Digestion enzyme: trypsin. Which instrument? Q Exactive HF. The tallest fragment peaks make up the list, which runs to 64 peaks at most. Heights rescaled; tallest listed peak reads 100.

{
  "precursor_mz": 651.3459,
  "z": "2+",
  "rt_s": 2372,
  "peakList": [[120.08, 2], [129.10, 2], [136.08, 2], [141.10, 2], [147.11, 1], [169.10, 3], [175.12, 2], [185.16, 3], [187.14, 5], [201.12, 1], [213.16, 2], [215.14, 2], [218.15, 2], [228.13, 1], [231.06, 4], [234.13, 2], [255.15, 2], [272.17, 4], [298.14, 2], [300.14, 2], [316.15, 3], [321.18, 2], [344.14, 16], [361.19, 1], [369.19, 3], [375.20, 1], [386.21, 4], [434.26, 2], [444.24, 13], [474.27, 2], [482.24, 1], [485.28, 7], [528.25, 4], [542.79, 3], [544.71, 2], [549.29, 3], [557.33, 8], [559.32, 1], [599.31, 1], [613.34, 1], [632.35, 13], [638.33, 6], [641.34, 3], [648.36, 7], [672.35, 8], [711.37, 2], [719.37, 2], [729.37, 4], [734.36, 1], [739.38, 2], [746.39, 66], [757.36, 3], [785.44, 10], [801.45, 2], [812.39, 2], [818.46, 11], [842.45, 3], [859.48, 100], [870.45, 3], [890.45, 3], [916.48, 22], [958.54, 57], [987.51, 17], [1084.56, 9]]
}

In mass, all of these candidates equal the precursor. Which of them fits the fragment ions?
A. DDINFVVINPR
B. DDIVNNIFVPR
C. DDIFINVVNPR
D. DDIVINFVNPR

DDIVINFVNPR, candidate D.

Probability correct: 99%
Labelled peaks: 120.08 is F immonium, 175.12 is y1, 185.16 is internal-IV-CO, 213.16 is internal-IV, 228.13 is internal-IN, 231.06 is b2, 255.15 is y2-NH3, 272.17 is y2, 316.15 is a3, 344.14 is b3, 361.19 is internal-NFV, 369.19 is y3-NH3, 375.20 is internal-INF, 386.21 is y3, 474.27 is internal-VINF, 485.28 is y4, 632.35 is y5, 729.37 is y6-NH3, 746.39 is y6, 842.45 is y7-NH3, 859.48 is y7, 916.48 is b8, 958.54 is y8